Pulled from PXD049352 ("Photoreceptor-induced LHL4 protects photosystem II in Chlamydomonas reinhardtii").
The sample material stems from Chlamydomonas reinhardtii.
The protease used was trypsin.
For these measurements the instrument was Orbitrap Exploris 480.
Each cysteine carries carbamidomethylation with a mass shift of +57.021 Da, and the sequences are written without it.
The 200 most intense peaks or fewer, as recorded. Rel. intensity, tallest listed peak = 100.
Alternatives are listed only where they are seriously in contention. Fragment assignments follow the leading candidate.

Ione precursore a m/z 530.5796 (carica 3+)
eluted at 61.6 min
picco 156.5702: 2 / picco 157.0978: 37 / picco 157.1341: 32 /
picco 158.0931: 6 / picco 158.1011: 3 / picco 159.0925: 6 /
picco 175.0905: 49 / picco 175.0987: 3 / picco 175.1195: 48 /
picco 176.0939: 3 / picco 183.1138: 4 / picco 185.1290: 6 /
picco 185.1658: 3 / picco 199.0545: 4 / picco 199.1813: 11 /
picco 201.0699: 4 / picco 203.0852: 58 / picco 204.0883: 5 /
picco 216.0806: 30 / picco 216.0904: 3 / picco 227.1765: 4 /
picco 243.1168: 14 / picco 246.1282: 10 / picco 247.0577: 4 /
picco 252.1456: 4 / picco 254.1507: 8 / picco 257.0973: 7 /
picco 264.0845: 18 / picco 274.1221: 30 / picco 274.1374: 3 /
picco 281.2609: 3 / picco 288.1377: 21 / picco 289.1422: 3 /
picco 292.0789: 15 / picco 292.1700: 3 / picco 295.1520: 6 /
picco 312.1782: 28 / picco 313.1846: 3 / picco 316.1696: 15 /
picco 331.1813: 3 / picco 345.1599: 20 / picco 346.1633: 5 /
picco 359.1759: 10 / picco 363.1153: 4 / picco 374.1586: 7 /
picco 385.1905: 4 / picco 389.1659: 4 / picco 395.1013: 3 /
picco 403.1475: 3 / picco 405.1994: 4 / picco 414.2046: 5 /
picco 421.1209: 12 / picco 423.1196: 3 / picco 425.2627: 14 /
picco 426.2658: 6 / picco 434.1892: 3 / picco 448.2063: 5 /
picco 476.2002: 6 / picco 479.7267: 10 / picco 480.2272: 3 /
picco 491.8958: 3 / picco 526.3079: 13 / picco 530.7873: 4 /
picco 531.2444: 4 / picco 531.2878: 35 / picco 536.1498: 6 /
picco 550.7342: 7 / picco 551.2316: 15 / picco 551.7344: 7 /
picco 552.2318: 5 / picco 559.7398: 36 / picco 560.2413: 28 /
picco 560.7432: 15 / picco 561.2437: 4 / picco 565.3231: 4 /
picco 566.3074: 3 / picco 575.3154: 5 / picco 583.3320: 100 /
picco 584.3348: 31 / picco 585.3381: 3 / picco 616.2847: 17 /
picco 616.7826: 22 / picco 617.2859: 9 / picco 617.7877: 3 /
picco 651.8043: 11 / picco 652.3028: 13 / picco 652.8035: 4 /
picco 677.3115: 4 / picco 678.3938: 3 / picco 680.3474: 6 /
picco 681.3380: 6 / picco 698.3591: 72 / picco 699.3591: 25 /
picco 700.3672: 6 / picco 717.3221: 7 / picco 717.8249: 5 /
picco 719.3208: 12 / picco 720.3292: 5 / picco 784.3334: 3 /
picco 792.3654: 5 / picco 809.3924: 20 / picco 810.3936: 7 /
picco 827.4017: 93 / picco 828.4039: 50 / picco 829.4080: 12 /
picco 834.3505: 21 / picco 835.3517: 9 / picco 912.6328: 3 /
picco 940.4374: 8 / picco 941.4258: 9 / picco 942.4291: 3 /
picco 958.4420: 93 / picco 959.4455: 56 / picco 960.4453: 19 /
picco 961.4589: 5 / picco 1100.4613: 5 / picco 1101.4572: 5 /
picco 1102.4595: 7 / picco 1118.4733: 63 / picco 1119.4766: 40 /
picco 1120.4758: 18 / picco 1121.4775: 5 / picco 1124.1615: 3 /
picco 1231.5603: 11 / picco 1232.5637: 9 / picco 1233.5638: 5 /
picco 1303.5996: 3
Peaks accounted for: 157.0978 -> b2+, 157.1341 -> int. AL-CO, 158.0931 -> y1-NH3+, 158.1011 -> b2+ isotope, 175.0905 -> int. MA-CO, 175.1195 -> y1+, 176.0939 -> int. MA-CO isotope, 185.1290 -> int. AL, 203.0852 -> int. MA, 204.0883 -> int. MA isotope, 246.1282 -> int. LC-CO, 264.0845 -> int. CM-CO, 274.1221 -> int. LC, 288.1377 -> b3+, 289.1422 -> b3+ isotope, 292.0789 -> int. CM, 292.1700 -> y5++, 295.1520 -> y2-NH3+, 312.1782 -> y2+, 313.1846 -> y2+ isotope, 316.1696 -> int. MAL, 331.1813 -> a4+, 345.1599 -> int. ALC, 346.1633 -> int. ALC isotope, 359.1759 -> b4+, 403.1475 -> int. EDGT, 405.1994 -> y7-H2O++, 414.2046 -> y7++, 421.1209 -> int. CME, 425.2627 -> y3+, 426.2658 -> y3+ isotope, 476.2002 -> int. MALC, 479.7267 -> y8++, 480.2272 -> y8++ isotope, 526.3079 -> y4+, 536.1498 -> int. CMED, 550.7342 -> y9-H2O++, 551.2316 -> y9-NH3++, 551.7344 -> y9-NH3++ isotope, 552.2318 -> y9-NH3++ 2nd isotope, 559.7398 -> y9++, 560.2413 -> y9++ isotope, 560.7432 -> y9++ 2nd isotope, 561.2437 -> y9++ 3rd isotope, 565.3231 -> y5-H2O+, 566.3074 -> y5-NH3+, 583.3320 -> y5+, 584.3348 -> y5+ isotope, 585.3381 -> y5+ 2nd isotope, 616.2847 -> y10++, 616.7826 -> y10++ isotope, 617.2859 -> y10++ 2nd isotope, 617.7877 -> y10++ 3rd isotope, 651.8043 -> y11++, 652.3028 -> y11++ isotope, 652.8035 -> y11++ 2nd isotope, 680.3474 -> y6-H2O+, 681.3380 -> y6-NH3+, 698.3591 -> y6+, 699.3591 -> y6+ isotope, 700.3672 -> y6+ 2nd isotope, 717.3221 -> y12++, 717.8249 -> y12++ isotope, 809.3924 -> y7-H2O+, 810.3936 -> y7-H2O+ isotope, 827.4017 -> y7+, 828.4039 -> y7+ isotope, 829.4080 -> y7+ 2nd isotope, 940.4374 -> y8-H2O+, 958.4420 -> y8+, 959.4455 -> y8+ isotope, 960.4453 -> y8+ 2nd isotope, 1100.4613 -> y9-H2O+, 1101.4572 -> y9-H2O+ isotope, 1118.4733 -> y9+, 1119.4766 -> y9+ isotope, 1120.4758 -> y9+ 2nd isotope, 1121.4775 -> y9+ 3rd isotope, 1231.5603 -> y10+, 1232.5637 -> y10+ isotope, 1233.5638 -> y10+ 2nd isotope
Peptide call: GVMALCMEDGTLHR
Confidence: 0.99
Error: +0.6 ppm
Matched intensity: 84%
Cleavages seen: 12 of 13
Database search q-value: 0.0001
Species: Chlamydomonas reinhardtii
Precursor neutral mass: 1588.717 Da
Order not fixed by the main ion series: G1-V2